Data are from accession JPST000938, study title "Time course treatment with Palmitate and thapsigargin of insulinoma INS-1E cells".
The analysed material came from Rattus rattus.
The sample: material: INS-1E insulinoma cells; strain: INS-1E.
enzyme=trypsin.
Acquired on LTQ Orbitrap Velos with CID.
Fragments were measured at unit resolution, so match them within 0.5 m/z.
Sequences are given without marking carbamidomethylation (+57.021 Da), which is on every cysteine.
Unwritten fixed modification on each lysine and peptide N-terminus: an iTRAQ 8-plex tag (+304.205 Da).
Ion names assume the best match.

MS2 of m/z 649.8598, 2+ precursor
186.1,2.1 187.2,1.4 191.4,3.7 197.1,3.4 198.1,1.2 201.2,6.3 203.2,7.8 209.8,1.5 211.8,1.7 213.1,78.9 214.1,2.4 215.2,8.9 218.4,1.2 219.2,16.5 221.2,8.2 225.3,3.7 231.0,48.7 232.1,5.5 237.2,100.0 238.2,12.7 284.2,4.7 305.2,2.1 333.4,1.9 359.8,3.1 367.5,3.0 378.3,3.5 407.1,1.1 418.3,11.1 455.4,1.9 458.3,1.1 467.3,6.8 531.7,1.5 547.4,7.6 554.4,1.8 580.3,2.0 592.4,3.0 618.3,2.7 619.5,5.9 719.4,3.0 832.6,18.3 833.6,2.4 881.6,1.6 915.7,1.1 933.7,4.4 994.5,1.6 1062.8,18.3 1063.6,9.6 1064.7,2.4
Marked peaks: 237.2 = y_2 +FA, 467.3 = y_4 +TE, 418.3 = b_1 +L, 547.4 = b_2 +E, 618.3 = b_3 +A, 719.4 = b_4 +T, 832.6 = b_5 +I, 933.7 = b_6 +T, 1062.8 = b_7 +E, 219.2 = y_2-H2O, 833.6 = b_5 isotope, 1063.6 = b_7 isotope
Leading candidate: LEATITEFA (0.99)
Calculated monoisotopic mass: 1297.7072 Da; Mass error: -1.7 ppm; Share of listed intensity explained: 45%; Bonds covered: 7 of 8; Residues the ladder does not order: F8-A9